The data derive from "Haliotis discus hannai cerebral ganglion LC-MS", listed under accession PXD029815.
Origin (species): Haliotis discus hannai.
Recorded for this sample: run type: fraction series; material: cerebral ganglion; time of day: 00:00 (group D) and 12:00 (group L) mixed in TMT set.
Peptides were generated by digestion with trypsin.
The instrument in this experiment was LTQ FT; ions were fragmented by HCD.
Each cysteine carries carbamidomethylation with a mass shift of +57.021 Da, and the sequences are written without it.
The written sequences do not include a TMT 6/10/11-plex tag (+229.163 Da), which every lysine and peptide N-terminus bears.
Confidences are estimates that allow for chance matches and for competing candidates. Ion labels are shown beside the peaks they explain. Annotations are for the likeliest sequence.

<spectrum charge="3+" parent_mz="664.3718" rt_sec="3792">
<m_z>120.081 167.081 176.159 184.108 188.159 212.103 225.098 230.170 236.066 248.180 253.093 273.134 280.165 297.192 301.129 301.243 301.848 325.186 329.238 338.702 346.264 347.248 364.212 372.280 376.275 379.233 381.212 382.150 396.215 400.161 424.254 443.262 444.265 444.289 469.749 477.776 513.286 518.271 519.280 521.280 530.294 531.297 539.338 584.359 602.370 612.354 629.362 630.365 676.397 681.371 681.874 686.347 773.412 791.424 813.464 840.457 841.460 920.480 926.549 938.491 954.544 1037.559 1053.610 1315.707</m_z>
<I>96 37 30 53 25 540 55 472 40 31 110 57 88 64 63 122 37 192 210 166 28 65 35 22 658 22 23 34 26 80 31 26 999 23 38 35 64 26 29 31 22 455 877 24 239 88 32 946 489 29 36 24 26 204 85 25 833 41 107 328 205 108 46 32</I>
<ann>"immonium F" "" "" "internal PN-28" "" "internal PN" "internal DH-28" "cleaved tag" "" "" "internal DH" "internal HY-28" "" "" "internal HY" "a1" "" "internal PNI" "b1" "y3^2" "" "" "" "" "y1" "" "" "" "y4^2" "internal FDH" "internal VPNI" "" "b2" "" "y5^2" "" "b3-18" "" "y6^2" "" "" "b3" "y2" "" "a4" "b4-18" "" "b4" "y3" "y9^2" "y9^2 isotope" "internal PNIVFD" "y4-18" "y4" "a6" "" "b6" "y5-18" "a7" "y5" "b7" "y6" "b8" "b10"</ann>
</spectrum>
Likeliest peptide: VN[+0.9840]SVPNIVFDHYK, 99%
Modified residues: deamidation on N2; Formula: C87[13C]8H145N19[15N]2O25; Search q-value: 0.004; Precursor neutral mass: 1990.094 Da; Residues whose order the peaks leave open: P5-N6